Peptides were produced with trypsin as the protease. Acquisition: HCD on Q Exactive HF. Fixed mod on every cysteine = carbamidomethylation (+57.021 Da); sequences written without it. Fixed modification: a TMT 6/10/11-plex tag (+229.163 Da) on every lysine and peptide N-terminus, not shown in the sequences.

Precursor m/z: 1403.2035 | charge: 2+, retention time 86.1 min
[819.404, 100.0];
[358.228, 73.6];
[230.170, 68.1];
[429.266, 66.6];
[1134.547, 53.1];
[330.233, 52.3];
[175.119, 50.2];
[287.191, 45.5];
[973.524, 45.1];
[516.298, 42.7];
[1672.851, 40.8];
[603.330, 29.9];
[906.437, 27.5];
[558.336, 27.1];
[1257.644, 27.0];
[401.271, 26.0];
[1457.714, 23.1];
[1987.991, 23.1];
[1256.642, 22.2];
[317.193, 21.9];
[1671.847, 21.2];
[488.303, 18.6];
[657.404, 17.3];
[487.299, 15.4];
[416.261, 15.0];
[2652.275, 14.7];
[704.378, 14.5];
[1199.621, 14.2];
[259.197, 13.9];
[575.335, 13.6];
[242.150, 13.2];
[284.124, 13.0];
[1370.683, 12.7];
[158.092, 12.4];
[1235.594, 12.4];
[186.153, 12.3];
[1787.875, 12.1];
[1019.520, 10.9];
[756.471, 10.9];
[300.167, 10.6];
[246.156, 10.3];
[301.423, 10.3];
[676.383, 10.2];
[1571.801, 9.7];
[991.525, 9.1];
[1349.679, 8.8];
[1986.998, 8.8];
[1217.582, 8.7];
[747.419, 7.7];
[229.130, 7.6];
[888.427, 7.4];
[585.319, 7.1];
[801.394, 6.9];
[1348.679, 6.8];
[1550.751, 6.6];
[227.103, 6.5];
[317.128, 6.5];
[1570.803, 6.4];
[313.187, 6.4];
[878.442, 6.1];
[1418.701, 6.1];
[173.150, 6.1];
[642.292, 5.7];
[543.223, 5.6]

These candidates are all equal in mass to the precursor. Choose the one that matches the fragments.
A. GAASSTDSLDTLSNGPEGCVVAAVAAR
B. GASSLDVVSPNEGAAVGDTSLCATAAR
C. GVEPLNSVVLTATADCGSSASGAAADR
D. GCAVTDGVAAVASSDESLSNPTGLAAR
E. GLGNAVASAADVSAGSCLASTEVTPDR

A.

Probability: 99%
Fragment ions: 819.404 b7, 358.228 b2, 230.170 intact tag, 429.266 b3, 1134.547 b10, 330.233 a2, 175.119 y1, 287.191 b1, 973.524 y10, 516.298 b4, 1672.851 y17 M+1, 603.330 b5, 906.437 b8, 558.336 y6, 1257.644 y13 M+1, 401.271 a3, 1457.714 y15, 1256.642 y13, 317.193 y3, 1671.847 y17, 488.303 a4, 657.404 y7, 487.299 y5, 416.261 y4, 704.378 b6, 1199.621 y12, 259.197 a1, 575.335 a5, 242.150 internal VAA, 284.124 internal GPE, 1370.683 y14, 158.092 y1-NH3, 1235.594 b11, 1019.520 b9, 756.471 y8, 300.167 y3-NH3, 246.156 y2, 676.383 a6, 1571.801 y16 M+1, 991.525 a9, 1349.679 b12 M+1, 1986.998 y20, 1217.582 b11-H2O, 229.130 y2-NH3, 888.427 b8-H2O, 585.319 b5-H2O, 801.394 b7-H2O, 1348.679 b12, 227.103 internal PE, 317.128 internal GCV, 1570.803 y16, 313.187 internal AAVA, 878.442 a8, 642.292 internal PEGCVV, 543.223 internal PEGCV